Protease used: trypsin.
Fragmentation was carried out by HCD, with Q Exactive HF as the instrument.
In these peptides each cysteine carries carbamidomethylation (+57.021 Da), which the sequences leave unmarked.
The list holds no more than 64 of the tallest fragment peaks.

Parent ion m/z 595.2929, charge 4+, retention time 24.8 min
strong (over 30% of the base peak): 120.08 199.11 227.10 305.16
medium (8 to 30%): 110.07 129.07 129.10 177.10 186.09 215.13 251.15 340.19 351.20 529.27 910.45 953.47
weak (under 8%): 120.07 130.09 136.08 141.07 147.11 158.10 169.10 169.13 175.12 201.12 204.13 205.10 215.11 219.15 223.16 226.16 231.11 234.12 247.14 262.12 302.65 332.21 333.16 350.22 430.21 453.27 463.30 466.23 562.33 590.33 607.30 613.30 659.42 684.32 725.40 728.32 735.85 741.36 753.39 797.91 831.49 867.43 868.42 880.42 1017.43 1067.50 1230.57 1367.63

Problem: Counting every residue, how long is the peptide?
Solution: Its length is 21 residues.

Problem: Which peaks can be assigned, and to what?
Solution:
y1+: 147.11
y2+: 204.13
y3+: 351.20
y4+: 466.23
y5+: 613.30
y6+: 728.32
y8+: 953.47
y9+: 1067.50
y10+: 1230.57
y11+: 1367.63
y11++: 684.32
y15++: 910.45
y15+++: 607.30
b2+: 129.07
b3+: 186.09
b4+: 333.16
b5+: 430.21
y1-H2O+: 129.10
y1-NH3+: 130.09
b9-H2O+: 880.42
a3+: 158.10
a4+: 305.16
internal-GF-CO: 177.10
internal-PE-CO: 199.11
internal-GF: 205.10
internal-IH-CO: 223.16
internal-PK: 226.16
internal-PE: 227.10
internal-IH: 251.15
internal-GGF: 262.12
internal-PEI: 340.19
internal-PEII: 453.27
internal-PEIIH: 590.33
internal-PEIIHY: 753.39
Imm-H: 110.07
Imm-F: 120.08
Imm-Y: 136.08

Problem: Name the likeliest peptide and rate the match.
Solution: AGGFPEPEIIHYNPKDFDFGK
Conf.: 99%
Other candidates: none close